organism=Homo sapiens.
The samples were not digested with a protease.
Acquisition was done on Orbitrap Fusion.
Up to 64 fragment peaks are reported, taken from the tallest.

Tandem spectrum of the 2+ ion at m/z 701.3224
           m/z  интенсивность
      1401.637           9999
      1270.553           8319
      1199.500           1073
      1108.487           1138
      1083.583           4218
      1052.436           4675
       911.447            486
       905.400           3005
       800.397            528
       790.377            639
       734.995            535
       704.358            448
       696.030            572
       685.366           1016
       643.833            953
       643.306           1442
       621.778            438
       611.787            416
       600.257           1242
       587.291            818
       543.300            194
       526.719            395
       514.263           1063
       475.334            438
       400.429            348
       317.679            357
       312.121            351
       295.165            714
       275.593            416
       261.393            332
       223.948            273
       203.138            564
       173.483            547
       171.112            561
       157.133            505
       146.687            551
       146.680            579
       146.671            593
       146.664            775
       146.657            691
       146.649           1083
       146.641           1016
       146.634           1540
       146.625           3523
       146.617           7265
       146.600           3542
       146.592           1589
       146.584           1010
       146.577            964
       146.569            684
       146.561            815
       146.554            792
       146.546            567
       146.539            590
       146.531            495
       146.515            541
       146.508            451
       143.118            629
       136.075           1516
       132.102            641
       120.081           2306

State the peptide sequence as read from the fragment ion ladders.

The precursor has m/z 701.3224 and charge 2+, which gives a neutral mass of 1400.630 Da.

b ions: N-terminus first, starting mass one proton (1.007):
b? 514.263: +513.256 = a gap of unknown composition
b? 643.306: +129.043 = E
b? 790.377: +147.071 = F
b? 905.400: +115.023 = D
b? 1052.436: +147.036 = M(+15.99)
b? 1199.500: +147.064 = F
b? 1270.553: +71.053 = A
Beyond the last b ion, up to the whole peptide (MH+, less water): 113.07 = L/I

Result: [513.256]EFDM[Oxidation]FAL, incomplete where a mass is shown. Any L could be I.

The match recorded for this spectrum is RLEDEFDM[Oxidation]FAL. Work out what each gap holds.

RLED accounts for the 513.256 gap (calc. 513.255).
Whole peptide: calculated 1400.628 Da, measured 1400.630.

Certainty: 0.99
Fragment annotation: 132.102 y1 +L; 203.138 y2 +A; 514.263 b4; 643.306 b5 +E; 790.377 b6 +F; 905.400 b7 +D; 1052.436 b8 +M[Oxidation]; 526.719 b8(2+); 1199.500 b9 +F; 600.257 b9(2+); 1270.553 b10 +A; 1401.637 p; 120.081 imm. F